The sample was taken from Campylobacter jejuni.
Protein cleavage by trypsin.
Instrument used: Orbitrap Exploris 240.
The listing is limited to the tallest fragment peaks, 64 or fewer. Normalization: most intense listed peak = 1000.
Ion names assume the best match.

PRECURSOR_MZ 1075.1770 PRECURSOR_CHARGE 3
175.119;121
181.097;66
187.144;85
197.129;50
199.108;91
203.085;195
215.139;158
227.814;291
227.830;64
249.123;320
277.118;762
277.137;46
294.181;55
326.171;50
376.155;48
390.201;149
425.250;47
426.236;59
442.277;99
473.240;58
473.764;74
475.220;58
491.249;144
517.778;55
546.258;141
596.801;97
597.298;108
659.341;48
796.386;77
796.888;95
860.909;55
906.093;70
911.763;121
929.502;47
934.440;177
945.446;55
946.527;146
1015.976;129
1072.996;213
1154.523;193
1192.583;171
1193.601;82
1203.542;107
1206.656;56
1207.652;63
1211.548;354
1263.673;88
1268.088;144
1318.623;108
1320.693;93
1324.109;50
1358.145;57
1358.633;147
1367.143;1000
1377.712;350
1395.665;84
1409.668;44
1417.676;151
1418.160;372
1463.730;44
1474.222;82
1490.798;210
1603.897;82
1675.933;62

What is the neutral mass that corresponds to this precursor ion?
In daltons, 3222.509, from (m/z − 1.00728) × 3.

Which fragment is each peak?
175.119  y1 +R
442.277  y4 +PGI
946.527  y8
473.764  y8++
1192.583  y10 +MD
596.801  y10++
796.386  y14++
860.909  y15++ +E
934.440  y16++ +F
1015.976  y17++ +Y
1072.996  y18++ +N
1154.523  y19++ +Y
1211.548  y20++ +N
1268.088  y21++ +L
1318.623  y22++ +T
1367.143  y23++ +P
1417.676  y24++ +T
945.446  y24+++
1474.222  y25++ +I
277.118  b2 +FE
390.201  b3 +I
491.249  b4 +T
425.250  y4-NH3
929.502  y8-NH3
1358.145  y23-H2O++
1358.633  y23-NH3++
473.240  b4-H2O
249.123  a2
181.097  internal TP-H2O
187.144  internal IT-CO
197.129  internal IT-H2O
199.108  internal TP
215.139  internal IT
426.236  internal PTLN
597.298  y10++ isotope
796.888  y14++ isotope

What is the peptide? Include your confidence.
- FEITPTLNYNYFEGNLDMDNRYAPGIR: 0.99